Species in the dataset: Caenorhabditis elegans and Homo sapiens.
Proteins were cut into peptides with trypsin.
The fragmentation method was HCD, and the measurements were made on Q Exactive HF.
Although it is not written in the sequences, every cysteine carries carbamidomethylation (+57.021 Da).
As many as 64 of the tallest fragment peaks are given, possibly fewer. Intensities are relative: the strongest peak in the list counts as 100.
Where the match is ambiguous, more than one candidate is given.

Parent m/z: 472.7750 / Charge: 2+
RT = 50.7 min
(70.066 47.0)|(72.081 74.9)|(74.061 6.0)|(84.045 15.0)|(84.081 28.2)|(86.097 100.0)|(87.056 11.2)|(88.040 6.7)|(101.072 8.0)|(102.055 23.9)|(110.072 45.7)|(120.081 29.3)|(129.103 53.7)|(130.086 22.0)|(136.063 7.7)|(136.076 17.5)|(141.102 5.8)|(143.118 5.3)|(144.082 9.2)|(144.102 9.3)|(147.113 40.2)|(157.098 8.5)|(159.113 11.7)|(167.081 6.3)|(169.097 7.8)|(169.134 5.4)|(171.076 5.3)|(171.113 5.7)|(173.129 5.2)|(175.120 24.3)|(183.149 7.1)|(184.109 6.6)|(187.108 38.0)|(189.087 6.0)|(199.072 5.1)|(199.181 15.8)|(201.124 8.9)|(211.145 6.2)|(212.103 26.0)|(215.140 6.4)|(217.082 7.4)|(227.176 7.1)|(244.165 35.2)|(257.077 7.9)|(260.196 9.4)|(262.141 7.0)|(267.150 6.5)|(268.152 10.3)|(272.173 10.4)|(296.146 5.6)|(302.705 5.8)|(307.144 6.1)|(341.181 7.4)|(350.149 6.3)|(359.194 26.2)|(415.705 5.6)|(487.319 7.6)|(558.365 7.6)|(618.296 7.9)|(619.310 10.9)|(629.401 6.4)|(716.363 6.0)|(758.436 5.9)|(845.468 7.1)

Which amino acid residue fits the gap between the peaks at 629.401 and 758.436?
The step is 129.035; glutamate (E) has residue mass 129.043 and matches it.

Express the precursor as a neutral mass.
943.535 Da, calculated as (m/z − 1.00728) × 2.

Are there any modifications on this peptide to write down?
The answer is no.

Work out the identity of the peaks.
72.081 (imm. V) | 84.045 (imm. E-H2O) | 84.081 (imm. K-NH3) | 86.097 (imm. L/I) | 102.055 (imm. E) | 129.103 (y1-H2O) | 130.086 (y1-NH3) | 147.113 (y1) | 159.113 (a2) | 169.097 (b2-H2O) | 187.108 (b2) | 244.165 (y5++) | 260.196 (y2) | 487.319 (y5) | 558.365 (y6) | 629.401 (y7) | 758.436 (y8) | 845.468 (y9)

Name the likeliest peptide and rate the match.
VSEAAGGLIK (confidence 0.99)

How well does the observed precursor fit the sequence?
Calculated m/z 472.7742 implies an error of +1.7 ppm.